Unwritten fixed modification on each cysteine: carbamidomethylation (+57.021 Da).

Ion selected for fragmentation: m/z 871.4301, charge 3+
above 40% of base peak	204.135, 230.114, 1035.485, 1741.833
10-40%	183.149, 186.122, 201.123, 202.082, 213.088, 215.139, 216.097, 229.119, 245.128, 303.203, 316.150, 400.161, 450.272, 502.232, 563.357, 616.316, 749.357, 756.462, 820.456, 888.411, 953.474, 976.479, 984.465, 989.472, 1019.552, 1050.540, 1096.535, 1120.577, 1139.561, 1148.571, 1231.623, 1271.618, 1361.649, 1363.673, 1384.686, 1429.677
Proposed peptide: FDHPFMIFITDQTNDNILFVGK, 0.90
Formula: C122H178N28O34S; Theoretical neutral mass: 2611.2781 Da; Intensity explained: 37%; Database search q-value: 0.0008; Organism: Danio rerio
What each peak is: y(2) = 204.135 | y(3) = 303.203 | y(4) = 450.272 | y(5) = 563.357 | y(9) = 1019.552 | y(12) = 1363.673 | b(3) = 400.161 | b(7) = 888.411 | b(8) = 1035.485 | b(9) = 1148.571 | y(2)-H2O = 186.122 | y(11)-NH3 = 1231.623 | y(11)-NH3 2+ = 616.316

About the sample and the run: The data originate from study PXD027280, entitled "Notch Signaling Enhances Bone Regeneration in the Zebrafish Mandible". Species sampled: Danio rerio. Experimental condition: material: regenerating mandible tissue. Digestion: trypsin. Instrument of acquisition: Q Exactive HF. Charge deconvolution was applied to those fragments whose charge was readable.